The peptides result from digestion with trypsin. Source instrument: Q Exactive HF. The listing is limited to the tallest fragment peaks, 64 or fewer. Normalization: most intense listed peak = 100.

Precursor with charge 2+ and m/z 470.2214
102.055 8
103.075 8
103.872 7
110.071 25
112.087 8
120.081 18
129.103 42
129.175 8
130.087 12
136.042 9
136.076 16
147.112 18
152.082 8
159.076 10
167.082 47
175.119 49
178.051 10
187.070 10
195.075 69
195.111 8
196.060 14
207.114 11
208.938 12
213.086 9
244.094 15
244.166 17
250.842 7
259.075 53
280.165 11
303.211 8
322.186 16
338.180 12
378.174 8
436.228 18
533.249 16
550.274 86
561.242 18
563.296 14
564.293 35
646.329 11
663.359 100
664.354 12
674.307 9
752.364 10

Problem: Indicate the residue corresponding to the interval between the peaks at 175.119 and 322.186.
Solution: The gap is 147.067, which matches phenylalanine (F), residue mass 147.068.

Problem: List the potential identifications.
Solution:
1) EM[Oxidation]INNFR - almost certain, 99%

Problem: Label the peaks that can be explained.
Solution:
175.119,y_1
322.186,y_2
436.228,y_3
550.274,y_4
663.359,y_5
533.249,y_4-NH3
646.329,y_5-NH3
213.086,b_2-CH4SO
259.075,b_2-H2O
102.055,a_1
112.087,Imm-R-NH3
120.081,Imm-F

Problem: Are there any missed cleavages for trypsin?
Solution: No site was missed.

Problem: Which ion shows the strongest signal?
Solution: m/z 663.359 is y_5: the last 5 residues (INNFR), charge 1+.

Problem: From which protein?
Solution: Carbonic anhydrase 12 (CA12, O43570), residues 269 to 275.